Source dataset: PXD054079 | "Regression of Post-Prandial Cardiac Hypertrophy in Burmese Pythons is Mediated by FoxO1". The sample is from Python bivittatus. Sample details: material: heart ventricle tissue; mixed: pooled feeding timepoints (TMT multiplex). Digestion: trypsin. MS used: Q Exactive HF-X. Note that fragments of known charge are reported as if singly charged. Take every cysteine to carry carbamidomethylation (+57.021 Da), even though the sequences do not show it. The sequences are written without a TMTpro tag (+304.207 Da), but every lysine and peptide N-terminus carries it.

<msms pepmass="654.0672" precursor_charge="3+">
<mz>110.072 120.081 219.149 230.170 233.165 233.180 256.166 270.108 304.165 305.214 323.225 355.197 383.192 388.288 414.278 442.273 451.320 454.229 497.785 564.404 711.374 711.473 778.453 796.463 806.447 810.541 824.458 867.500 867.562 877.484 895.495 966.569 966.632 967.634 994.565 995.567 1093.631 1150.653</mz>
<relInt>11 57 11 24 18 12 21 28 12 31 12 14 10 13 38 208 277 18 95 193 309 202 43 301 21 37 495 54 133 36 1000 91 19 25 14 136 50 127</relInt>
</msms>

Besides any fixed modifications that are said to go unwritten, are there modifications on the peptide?
No modifications to list.

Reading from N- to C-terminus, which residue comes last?
Lysine, written K.

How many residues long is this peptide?
Number of residues: 13.

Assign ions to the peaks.
451.320: y1; 564.404: y2; 711.473: y3; 810.541: y4; 867.562: y5; 966.632: y6; 442.273: b1; 711.374: b4; 824.458: b5; 895.495: b6; 994.565: b7; 497.785: b7^2; 1093.631: b8; 1150.653: b9; 806.447: b5-H2O; 877.484: b6-H2O; 414.278: a1; 796.463: a5; 867.500: a6; 966.569: a7; 256.166: internal VVG; 270.108: internal PDG; 304.165: internal GVF; 383.192: internal PDGL; 454.229: internal PDGLA; 110.072: immonium H; 120.081: immonium F; 305.214: whole tag

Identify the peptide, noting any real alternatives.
{"HPDGLAVVGVFLK": "near certain, 99%"}